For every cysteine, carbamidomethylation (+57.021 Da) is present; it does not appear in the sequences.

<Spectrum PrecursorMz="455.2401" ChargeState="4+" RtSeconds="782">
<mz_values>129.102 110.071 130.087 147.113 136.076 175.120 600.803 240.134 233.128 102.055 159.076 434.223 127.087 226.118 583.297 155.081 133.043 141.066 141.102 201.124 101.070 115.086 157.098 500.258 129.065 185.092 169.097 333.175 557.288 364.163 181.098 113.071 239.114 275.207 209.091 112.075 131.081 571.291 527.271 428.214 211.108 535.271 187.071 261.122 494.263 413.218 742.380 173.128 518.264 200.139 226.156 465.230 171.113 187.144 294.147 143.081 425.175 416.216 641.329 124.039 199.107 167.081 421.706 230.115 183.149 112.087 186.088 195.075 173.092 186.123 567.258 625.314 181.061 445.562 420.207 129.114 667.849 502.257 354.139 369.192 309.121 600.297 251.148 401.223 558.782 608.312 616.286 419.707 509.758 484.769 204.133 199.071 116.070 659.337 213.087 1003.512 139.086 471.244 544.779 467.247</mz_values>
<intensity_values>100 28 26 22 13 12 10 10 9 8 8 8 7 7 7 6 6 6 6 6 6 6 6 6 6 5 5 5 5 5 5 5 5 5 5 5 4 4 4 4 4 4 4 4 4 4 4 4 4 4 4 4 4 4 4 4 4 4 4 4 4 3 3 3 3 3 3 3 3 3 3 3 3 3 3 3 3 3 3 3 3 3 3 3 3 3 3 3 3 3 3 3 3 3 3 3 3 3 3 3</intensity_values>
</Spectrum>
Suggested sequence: QGANLTQHQRIHTGEK (confidence 90%)
Calculated mass: 1816.9292 Da | Bonds covered: 7 of 15 | Neutral mass: 1816.931 Da | Order not fixed by the main ion series: Q1-G2, A3-L5, T6-H8, Q9-I11, G14-E15
Peak annotations:
101.070 → a1
102.055 → immonium E
110.071 → immonium H
112.087 → immonium R-NH3
129.102 → y1-H2O
129.114 → immonium R
130.087 → y1-NH3
147.113 → y1
186.088 → b2
239.114 → b3-H2O
333.175 → y3
354.139 → b4-NH3
416.216 → y4-H2O
425.175 → int HTGE
434.223 → y4
445.562 → y11+++
484.769 → y8++
544.779 → y9-NH3++
558.782 → b10-H2O++
571.291 → y5
608.312 → y10-H2O++
659.337 → y11-NH3++
667.849 → y11++

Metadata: Recorded for this sample: run type: standard. Fragmentation: HCD. Sample: chemically synthesised peptides.